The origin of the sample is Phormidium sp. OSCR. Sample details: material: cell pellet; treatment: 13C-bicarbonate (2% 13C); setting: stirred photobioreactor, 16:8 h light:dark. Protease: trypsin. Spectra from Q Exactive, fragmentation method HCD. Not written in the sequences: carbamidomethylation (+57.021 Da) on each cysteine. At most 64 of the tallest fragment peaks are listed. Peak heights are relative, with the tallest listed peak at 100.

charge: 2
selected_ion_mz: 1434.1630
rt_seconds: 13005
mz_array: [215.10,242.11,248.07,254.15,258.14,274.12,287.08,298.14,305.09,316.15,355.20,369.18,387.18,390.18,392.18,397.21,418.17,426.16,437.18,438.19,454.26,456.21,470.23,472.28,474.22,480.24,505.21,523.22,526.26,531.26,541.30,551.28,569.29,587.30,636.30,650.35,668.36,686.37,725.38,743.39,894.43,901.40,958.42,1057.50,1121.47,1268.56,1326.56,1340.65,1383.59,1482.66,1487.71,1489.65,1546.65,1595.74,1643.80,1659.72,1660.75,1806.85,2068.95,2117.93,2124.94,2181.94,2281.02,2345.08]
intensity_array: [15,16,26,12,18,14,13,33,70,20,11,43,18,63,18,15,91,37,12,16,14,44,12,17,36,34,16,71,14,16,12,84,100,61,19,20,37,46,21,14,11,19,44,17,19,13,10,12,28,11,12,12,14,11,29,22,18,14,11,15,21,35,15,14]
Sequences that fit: {"DVTASLVGPDAGKEM(ox)GVYFDYICSGLS": "almost certain"}
Formula: C125H191N29O44S2; Mass error: +2.6 ppm; Backbone bonds with an ion: 14 of 26; Measured neutral mass: 2866.311 Da; Order not shown by the fragments: D1-V2, P9-E14, G16-V17, F19-D20, C23-S27
Peak identities:
523.22  y5
636.30  y6
2124.94  y19
2181.94  y20
2281.02  y21
215.10  b2
316.15  b3
387.18  b4
474.22  b5
587.30  b6
686.37  b7
743.39  b8
1340.65  b14
1487.71  b15
1643.80  b17
1806.85  b18
2068.95  b20
2345.08  b22
258.14  y3-H2O
505.21  y5-H2O
2117.93  y20-CH4SO
298.14  b3-H2O
369.18  b4-H2O
456.21  b5-H2O
569.29  b6-H2O
668.36  b7-H2O
725.38  b8-H2O
248.07  int CS
254.15  int VGP
274.12  int IC
287.08  int CSG-H2O
305.09  int CSG
392.18  int DYI
418.17  int ICSG
426.16  int YFD
437.18  int YIC